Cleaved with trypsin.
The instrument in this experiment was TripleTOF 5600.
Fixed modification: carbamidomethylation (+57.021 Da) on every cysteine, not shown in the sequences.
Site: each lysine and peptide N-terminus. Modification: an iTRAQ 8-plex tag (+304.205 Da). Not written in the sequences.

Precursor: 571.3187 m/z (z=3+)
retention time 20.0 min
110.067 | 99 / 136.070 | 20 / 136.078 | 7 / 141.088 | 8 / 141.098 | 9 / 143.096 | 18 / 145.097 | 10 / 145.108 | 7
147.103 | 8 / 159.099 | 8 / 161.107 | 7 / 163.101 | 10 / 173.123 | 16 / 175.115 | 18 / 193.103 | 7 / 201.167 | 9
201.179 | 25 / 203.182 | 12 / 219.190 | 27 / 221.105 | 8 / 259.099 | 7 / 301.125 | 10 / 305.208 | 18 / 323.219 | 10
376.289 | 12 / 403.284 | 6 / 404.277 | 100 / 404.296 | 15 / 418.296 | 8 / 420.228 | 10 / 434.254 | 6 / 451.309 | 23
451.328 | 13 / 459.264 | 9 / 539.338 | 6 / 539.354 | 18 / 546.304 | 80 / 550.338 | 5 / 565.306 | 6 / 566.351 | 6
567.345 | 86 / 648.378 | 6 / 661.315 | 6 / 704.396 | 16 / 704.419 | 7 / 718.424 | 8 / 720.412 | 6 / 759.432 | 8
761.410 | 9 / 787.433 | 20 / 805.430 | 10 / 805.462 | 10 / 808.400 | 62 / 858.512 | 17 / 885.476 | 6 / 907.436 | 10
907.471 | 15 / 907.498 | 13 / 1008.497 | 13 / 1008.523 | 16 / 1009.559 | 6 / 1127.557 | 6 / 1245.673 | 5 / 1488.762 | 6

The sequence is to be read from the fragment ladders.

Precursor at m/z 571.3187 and 3+, hence neutral mass 1710.934 Da.

Here is the y series, read from the C-terminus and starting from water plus a proton (19.018):
y ion 459.264: +440.246 = a gap, left open
y ion 546.304: +87.040 = S
y ion 661.315: +115.011 = D
y ion 808.400: +147.085 = F
y ion 907.471: +99.071 = V
y ion 1008.523: +101.052 = T
Remainder from the last y ion to MH+: 703.42 = a gap, left open

The b ions, taken from the N-terminus, build up from a proton (1.007):
b1 404.277: +403.270 = V with the terminal +304.21
b2 567.345: +163.068 = Y
b3 704.396: +137.051 = H
b4 805.462: +101.066 = T

From these steps alone: VYHTVFDS[440.246].

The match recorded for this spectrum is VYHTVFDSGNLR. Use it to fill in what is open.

- GNLR: calculated 440.250, observed 440.246
Its calculated mass is 1710.900 Da, and the precursor gives 1710.934.

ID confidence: 99%
Assignments: b1 = 404.277 | b2 = 567.345 | y5 = 546.304 | y7 = 808.400 | b4-H2O = 787.433 | a2 = 539.354 | y9 = 1008.523 | b3 = 704.396 | y8 = 907.471 | a1 = 376.289 | b4 = 805.462 | y4 = 459.264 | imm(Y) = 136.078 | y6 = 661.315 | y10-H2O = 1127.557 | precursor-H2O³⁺ = 565.306